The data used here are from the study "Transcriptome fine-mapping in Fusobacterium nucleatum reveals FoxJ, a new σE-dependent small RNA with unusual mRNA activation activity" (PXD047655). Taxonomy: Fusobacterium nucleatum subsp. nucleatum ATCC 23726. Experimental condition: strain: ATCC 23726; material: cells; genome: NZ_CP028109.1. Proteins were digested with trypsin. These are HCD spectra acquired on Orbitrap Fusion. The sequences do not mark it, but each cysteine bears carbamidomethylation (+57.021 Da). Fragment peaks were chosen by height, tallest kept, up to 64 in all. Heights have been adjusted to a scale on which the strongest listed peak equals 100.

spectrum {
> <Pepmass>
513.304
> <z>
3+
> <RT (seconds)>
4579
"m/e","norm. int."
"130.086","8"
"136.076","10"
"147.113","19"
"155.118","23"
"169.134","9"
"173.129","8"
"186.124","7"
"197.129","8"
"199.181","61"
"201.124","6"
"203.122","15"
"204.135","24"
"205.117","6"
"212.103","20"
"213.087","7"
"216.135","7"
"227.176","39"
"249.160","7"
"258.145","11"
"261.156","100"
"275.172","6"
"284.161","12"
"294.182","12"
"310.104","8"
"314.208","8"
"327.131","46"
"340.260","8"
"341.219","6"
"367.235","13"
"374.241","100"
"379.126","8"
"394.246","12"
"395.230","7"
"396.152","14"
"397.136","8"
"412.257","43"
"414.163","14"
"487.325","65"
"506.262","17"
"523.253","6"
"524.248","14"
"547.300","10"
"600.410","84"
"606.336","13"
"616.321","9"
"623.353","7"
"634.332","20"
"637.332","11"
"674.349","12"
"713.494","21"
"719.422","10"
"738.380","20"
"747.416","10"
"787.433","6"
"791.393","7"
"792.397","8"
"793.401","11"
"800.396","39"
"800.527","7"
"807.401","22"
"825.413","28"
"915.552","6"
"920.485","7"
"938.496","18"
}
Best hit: KSPVPNDSIIIIGGK
Chance of being right: 99%
Mods: none; Formula: C69H120N18O21; Backbone bonds with an ion: 11 of 14; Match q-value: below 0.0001; Protein match: Phosphoribosylformylglycinamidine synthase (purL, D5RA32); Location: 441-455
Fragment annotation: 147.113 = y1 | 204.135 = y2 | 261.156 = y3 | 374.241 = y4 | 487.325 = y5 | 600.410 = y6 | 713.494 = y7 | 800.527 = y8 | 915.552 = y9 | 216.135 = b2 | 412.257 = b4 | 623.353 = b6 | 738.380 = b7 | 825.413 = b8 | 938.496 = b9 | 130.086 = y1-NH3 | 186.124 = y2-H2O | 394.246 = b4-H2O | 395.230 = b4-NH3 | 807.401 = b8-H2O | 920.485 = b9-H2O | 169.134 = internal PV-CO | 173.129 = internal SI-CO | 197.129 = internal PV | 199.181 = internal II-CO | 201.124 = internal SI | 212.103 = internal PN | 227.176 = internal II | 284.161 = internal SPV | 294.182 = internal PVP | 314.208 = internal SII | 327.131 = internal PND | 340.260 = internal III | 341.219 = internal IIGG | 414.163 = internal PNDS | 523.253 = internal PVPND